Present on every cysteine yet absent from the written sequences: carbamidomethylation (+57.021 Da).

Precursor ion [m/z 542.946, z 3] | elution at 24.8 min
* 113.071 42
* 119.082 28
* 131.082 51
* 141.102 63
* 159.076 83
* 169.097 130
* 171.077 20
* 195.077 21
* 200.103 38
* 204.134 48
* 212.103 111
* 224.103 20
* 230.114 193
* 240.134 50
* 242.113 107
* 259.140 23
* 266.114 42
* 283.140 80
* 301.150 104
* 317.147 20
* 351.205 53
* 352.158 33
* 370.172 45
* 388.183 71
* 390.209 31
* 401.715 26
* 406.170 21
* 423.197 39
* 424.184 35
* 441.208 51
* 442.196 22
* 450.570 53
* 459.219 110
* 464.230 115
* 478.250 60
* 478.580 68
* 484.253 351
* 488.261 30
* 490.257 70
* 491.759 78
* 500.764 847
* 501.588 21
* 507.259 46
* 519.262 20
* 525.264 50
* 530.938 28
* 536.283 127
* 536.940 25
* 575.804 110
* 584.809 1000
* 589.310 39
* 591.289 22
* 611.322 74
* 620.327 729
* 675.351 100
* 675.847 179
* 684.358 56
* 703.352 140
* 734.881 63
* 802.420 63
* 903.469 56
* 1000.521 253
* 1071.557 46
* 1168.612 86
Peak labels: y2 +GK = 204.13, y3 +F = 351.21, y4 +H = 488.26, y5 +T = 589.31, y6 +N = 703.35, y7 +V = 802.42, y7^2 = 401.72, y8 +T = 903.47, y9 +P = 1000.52, y9^2 = 500.76, y10 +A = 1071.56, y10^2 = 536.28, y11 +P = 1168.61, y11^2 = 584.81, y12^2 +A = 620.33, y13^2 +Q = 684.36, y14^2 +T = 734.88, y14^3 = 490.26, b2 +AS = 159.08, b4 +TQ = 388.18, b5 +A = 459.22, y9-18^2 = 491.76, y11-18^2 = 575.80, y12-18^2 = 611.32, y13-18^2 = 675.35, y13-17^2 = 675.85, b3-18 = 242.11, b4-18 = 370.17, b5-18 = 441.21, b5-17 = 442.20, a2 = 131.08, precursor-18^3 = 536.94, AP-28 internal = 141.10, AP internal = 169.10, QA internal = 200.10, TQ-18 internal = 212.10, TQ internal = 230.11, APA internal = 240.13, TQA-18 internal = 283.14, TQA internal = 301.15, STQ internal = 317.15
Interpretation: ASTQAPAPTVNTHFGK - confident, 99%
Explained intensity: 83%
Bonds covered: 13 of 15
Neutral mass: 1625.816 Da

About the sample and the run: Conditions of this sample: run type: standard. Fragmentation by HCD. The peptides are synthetic standards.